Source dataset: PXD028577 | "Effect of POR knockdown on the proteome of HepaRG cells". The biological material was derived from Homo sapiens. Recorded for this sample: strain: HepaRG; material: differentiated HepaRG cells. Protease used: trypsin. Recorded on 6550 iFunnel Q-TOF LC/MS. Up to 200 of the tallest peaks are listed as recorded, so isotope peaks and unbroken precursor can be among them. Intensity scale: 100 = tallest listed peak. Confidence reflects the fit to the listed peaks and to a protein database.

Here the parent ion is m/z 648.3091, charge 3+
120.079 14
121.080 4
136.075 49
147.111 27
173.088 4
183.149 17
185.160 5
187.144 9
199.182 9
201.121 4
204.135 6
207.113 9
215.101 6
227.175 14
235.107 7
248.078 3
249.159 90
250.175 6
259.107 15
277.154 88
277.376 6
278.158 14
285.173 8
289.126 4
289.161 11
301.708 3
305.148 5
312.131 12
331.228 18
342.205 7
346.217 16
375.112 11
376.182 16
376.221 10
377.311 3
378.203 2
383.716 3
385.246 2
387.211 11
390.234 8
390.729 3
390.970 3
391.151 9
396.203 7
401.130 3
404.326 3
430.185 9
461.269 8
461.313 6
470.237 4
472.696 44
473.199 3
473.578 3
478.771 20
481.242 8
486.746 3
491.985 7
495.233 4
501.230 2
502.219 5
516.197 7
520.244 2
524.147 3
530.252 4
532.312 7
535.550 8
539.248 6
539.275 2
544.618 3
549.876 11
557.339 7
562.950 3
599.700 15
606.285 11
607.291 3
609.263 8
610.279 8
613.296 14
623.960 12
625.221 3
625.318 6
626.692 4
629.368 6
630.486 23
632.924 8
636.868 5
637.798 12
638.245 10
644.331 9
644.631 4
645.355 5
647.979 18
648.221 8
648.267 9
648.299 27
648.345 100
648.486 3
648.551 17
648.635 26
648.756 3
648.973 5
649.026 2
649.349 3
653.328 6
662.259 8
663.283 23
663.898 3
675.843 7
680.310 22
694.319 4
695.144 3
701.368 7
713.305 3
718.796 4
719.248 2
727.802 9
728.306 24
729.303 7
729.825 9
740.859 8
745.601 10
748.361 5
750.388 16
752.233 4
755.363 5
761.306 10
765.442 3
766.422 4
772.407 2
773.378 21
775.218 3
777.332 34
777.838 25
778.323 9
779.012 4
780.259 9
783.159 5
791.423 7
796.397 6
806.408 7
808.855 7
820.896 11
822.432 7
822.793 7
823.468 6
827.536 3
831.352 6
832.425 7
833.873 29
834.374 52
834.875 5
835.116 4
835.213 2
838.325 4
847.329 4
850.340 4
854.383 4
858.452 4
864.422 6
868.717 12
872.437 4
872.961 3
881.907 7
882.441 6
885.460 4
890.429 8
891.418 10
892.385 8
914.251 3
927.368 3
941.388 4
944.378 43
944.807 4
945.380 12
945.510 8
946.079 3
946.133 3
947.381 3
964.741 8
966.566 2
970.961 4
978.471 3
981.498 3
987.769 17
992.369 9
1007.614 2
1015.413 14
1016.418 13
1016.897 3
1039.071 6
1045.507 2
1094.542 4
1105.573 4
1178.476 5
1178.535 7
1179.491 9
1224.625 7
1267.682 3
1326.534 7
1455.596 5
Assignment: YLLVEFYAPWC[+57.0215]GHC[+57.0215]K [fairly confident]
Modifications: carbamidomethylation on C11 and carbamidomethylation on C14
Formula: C92H127N21O22S2
Theoretical neutral mass: 1941.8906 Da
Mass error: +7.6 ppm
Intensity explained: 35%
Ions assigned: 120.079 = imm F | 136.075 = imm Y | 147.111 = y(1) | 249.159 = a(2) | 277.154 = b(2) | 278.158 = b(2) iso1 | 376.182 = internal-VEF | 390.234 = b(3) | 472.696 = y(7)(2+) | 473.199 = y(7)(2+) iso1 | 501.230 = y(4) | 539.248 = internal-VEFY | 638.245 = internal-PWC[+57.0215]GH | 648.299 = prec(3+) | 663.283 = y(10)(2+) | 718.796 = y(11)-H2O(2+) | 727.802 = y(11)(2+) | 777.332 = y(12)(2+) | 777.838 = y(12)(2+) iso1 | 833.873 = y(13)(2+) | 834.374 = y(13)(2+) iso1 | 834.875 = y(13)(2+) iso2 | 847.329 = y(6) | 881.907 = y(14)-NH3(2+) | 890.429 = y(14)(2+) | 927.368 = y(7)-NH3 | 944.378 = y(7) | 945.380 = y(7) iso1 | 981.498 = b(8)-H2O | 1015.413 = y(8) | 1016.418 = y(8) iso1 | 1178.476 = y(9)